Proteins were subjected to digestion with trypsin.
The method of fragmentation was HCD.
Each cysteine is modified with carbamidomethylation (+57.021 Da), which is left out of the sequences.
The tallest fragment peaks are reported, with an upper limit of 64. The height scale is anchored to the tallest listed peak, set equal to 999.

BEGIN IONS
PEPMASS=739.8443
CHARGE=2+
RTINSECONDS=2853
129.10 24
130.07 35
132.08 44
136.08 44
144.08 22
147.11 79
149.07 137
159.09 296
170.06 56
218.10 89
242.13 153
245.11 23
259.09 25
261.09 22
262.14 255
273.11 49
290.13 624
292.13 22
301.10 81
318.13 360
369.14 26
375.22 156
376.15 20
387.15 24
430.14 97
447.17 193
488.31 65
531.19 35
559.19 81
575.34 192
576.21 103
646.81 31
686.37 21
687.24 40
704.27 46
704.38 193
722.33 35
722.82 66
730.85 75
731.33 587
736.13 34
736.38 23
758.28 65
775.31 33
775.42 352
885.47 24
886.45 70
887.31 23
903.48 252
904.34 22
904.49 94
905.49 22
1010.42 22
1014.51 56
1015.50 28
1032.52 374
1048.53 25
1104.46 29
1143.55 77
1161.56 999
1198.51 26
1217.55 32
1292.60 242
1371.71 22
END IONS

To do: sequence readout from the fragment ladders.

The precursor has m/z 739.8443 and charge 2+, which gives a neutral mass of 1477.674 Da.

y series read C-terminus first; origin at water plus a proton (19.018):
y1 147.11: +128.09 = K
y2 262.14: +115.03 = D
y3 375.22: +113.08 = L/I
y4 488.31: +113.09 = L/I
y5 575.34: +87.03 = S
y6 704.38: +129.04 = maybe E
y7 775.42: +71.04 = A
y8 903.48: +128.06 = Q
y9 1032.52: +129.04 = E
y10 1161.56: +129.04 = E
y11 1292.60: +131.04 = M
Between the last y ion and the whole peptide (MH+): 186.08 = W

Start at 1.007 (a proton) and follow the b series from the N-terminus:
b2 318.13: +317.12 = possibly M + W
b3 447.17: +129.04 = E
b4 576.21: +129.04 = E
b5 704.27: +128.06 = Q
b6 775.31: +71.04 = A
b7 904.34: +129.03 = maybe E
b9 1104.46: +200.12 = possibly L/I + S, or T + V
b10 1217.55: +113.09 = L/I
Interval from the last b ion to the full peptide (MH+ less H2O): 243.12 = possibly D + K, or G + W, or R + S

Combined: WMEEQA[gap 129.03]SLLDK. These steps give only the mass of each gap. Leu and Ile weigh the same, so both are written L.

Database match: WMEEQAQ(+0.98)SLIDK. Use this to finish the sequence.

129.03 = Q(+0.98) (calculated 129.043)
Its calculated mass is 1477.676 Da, and the precursor gives 1477.674.

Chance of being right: 99%
Labelled peaks: y1-H2O 129.10; y1 147.11; immonium W 159.09; y2-NH3 245.11; EE internal 259.09; ME internal 261.09; y2 262.14; a2 290.13; b2 318.13; EEQ-H2O internal 369.14; y3 375.22; EEQ internal 387.15; b3 447.17; y4 488.31; y5 575.34; b4 576.21; y11²⁺ 646.81; y6-H2O 686.37; b5-NH3 687.24; b5 704.27; y6 704.38; precursor-H2O²⁺ 730.85; precursor-NH3²⁺ 731.33; b6-NH3 758.28; b6 775.31; y7 775.42; y8-H2O 885.47; y8-NH3 886.45; y8 903.48; b7 904.34; y9-H2O 1014.51; y9-NH3 1015.50; y9 1032.52; b9 1104.46; y10-H2O 1143.55; y10 1161.56; b10 1217.55; y11 1292.60